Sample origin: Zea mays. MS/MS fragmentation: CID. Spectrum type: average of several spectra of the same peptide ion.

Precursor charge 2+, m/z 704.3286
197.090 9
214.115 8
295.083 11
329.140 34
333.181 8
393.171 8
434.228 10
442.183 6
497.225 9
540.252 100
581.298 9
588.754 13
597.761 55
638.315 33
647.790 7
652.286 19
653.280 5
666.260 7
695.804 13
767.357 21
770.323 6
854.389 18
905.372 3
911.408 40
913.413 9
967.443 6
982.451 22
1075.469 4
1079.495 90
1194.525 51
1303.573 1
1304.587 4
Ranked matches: {"NVDPAGSEGFTTGR": 0.99}
Chemical formula: C58H90N18O23
Calculated monoisotopic mass: 1406.6426 Da
Backbone bonds with an ion: 10 of 13
Order taken from the database: N1-V2, T12-R14
Peak identities:
197.090 9 b2-17
214.115 8 b2
295.083 11 unknown
329.140 34 b3
333.181 8 y3
393.171 8 unknown
434.228 10 y4
442.183 6 internal-PAGSE
497.225 9 b5
540.252 100 y11(2+)
581.298 9 y5
588.754 13 y12-18(2+)
597.761 55 y12(2+)
638.315 33 y6
647.790 7 unknown
652.286 19 unknown
653.280 5 unknown
666.260 7 unknown
695.804 13 precursor-17(2+)
767.357 21 y7
770.323 6 b8
854.389 18 y8
905.372 3 unknown
911.408 40 y9
913.413 9 unknown
967.443 6 unknown
982.451 22 y10
1075.469 4 b11
1079.495 90 y11
1194.525 51 y12
1303.573 1 unknown
1304.587 4 unknown